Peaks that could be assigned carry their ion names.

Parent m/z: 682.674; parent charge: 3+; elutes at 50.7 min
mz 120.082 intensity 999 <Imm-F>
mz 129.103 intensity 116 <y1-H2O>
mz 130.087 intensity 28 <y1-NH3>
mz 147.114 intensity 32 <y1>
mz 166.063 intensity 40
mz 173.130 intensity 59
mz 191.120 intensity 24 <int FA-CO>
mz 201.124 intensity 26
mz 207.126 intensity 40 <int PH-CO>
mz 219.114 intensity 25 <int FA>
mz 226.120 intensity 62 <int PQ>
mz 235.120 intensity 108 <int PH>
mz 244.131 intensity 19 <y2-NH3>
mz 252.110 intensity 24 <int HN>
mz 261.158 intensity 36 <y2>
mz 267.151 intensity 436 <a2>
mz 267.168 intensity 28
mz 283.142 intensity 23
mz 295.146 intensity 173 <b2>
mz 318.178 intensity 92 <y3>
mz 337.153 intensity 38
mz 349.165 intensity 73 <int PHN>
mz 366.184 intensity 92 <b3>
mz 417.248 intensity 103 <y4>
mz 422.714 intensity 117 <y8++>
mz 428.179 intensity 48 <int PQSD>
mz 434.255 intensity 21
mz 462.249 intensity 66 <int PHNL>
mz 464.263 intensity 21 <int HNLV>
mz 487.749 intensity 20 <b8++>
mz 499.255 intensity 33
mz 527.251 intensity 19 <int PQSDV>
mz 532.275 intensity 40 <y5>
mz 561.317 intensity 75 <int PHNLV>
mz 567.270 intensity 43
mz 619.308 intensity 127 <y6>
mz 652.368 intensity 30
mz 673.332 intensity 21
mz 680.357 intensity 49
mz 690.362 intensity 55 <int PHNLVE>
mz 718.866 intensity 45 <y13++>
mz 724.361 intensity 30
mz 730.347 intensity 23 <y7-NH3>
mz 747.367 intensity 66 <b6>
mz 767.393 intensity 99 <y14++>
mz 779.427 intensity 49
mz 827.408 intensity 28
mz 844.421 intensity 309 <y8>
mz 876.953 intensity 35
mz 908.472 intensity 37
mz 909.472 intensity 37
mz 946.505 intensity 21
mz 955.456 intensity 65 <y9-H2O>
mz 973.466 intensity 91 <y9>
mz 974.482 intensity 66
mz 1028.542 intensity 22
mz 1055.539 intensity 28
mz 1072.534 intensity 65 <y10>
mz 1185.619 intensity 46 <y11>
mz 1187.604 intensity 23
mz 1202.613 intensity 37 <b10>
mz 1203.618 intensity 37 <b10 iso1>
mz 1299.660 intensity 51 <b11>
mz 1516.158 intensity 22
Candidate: FFAFPHNLVEPQSDVGNK
Confidence: 99%
Mods: none
Elemental formula: C95H136N24O27
Monoisotopic mass: 2045.0007 Da
Cleavages seen: 16 of 17
Order not shown by the fragments: none

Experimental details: The digesting enzyme was trypsin. Run on Orbitrap Exploris 480, fragmented with HCD.